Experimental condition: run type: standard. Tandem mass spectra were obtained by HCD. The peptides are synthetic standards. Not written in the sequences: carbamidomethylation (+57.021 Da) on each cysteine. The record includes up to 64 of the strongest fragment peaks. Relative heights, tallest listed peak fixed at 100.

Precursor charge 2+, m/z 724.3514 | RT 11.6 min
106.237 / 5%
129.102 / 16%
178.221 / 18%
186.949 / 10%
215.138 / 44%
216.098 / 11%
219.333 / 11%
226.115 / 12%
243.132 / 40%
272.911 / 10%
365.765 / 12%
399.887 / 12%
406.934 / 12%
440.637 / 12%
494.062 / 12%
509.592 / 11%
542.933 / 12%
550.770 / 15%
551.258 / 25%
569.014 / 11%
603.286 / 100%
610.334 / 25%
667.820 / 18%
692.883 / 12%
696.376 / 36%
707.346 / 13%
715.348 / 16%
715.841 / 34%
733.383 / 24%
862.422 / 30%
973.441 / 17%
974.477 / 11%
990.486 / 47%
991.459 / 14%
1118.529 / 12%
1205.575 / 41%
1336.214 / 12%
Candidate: LESQQENQRMGK
How sure: confident, 99%
PTMs: none
Chemical formula: C57H98N20O22S
Theoretical neutral mass: 1446.6885 Da
Explained intensity: 63%
Precursor neutral mass: 1446.688 Da
Order taken from the database: N7-K12
Marked peaks: 129.102 -> y1-H2O+ | 215.138 -> a2+ | 216.098 -> internal SQ | 243.132 -> b2+ | 550.770 -> y9-H2O++ | 551.258 -> y9-NH3++ | 603.286 -> y10++ | 667.820 -> y11++ | 715.348 -> parent-H2O++ | 715.841 -> parent-NH3++ | 733.383 -> y6+ | 862.422 -> y7+ | 973.441 -> y8-NH3+ | 990.486 -> y8+ | 1118.529 -> y9+ | 1205.575 -> y10+